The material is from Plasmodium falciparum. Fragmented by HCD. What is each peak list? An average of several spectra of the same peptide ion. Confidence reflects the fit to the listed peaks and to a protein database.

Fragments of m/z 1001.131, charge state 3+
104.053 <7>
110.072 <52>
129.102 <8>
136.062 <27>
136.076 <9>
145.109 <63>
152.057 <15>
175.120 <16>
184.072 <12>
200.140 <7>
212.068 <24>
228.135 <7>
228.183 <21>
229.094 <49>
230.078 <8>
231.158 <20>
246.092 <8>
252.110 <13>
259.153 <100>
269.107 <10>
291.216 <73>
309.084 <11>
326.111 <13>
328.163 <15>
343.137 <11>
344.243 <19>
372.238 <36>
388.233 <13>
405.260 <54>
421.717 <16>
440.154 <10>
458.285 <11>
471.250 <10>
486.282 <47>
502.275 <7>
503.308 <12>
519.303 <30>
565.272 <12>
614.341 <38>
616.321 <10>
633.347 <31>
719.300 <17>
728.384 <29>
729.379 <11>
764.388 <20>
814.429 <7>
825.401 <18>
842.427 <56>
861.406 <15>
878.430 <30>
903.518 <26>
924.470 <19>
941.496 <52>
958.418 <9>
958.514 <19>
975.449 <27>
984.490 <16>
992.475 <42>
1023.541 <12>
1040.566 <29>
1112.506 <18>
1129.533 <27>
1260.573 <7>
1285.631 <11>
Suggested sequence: (+144.10)-NINQNNVVMNNNNNMHNNMNNNK(+144.10) (99%)
Explained intensity: 79% | Order taken from the database: M9-N14
Labelled peaks:
m/z 291.216: y_1
m/z 405.260: y_2
m/z 519.303: y_3
m/z 633.347: y_4
m/z 764.388: y_5
m/z 878.430: y_6
m/z 992.475: y_7
m/z 1129.533: y_8
m/z 565.272: y_8++
m/z 1260.573: y_9
m/z 259.153: b_1
m/z 372.238: b_2
m/z 486.282: b_3
m/z 614.341: b_4
m/z 728.384: b_5
m/z 842.427: b_6
m/z 941.496: b_7
m/z 1040.566: b_8
m/z 388.233: y_2-NH3
m/z 502.275: y_3-NH3
m/z 616.321: y_4-NH3
m/z 861.406: y_6-NH3
m/z 975.449: y_7-NH3
m/z 1112.506: y_8-NH3
m/z 825.401: b_6-NH3
m/z 924.470: b_7-NH3
m/z 1023.541: b_8-NH3
m/z 231.158: a_1
m/z 344.243: a_2
m/z 458.285: a_3
m/z 814.429: a_6
m/z 200.140: int IN-CO
m/z 228.135: int IN
m/z 229.094: int NN
m/z 246.092: int MN
m/z 252.110: int HN
m/z 269.107: int MH
m/z 328.163: int NNV
m/z 343.137: int NNN
m/z 104.053: imm. M
m/z 110.072: imm. H
m/z 145.109: whole tag
m/z 729.379: b_5 isotope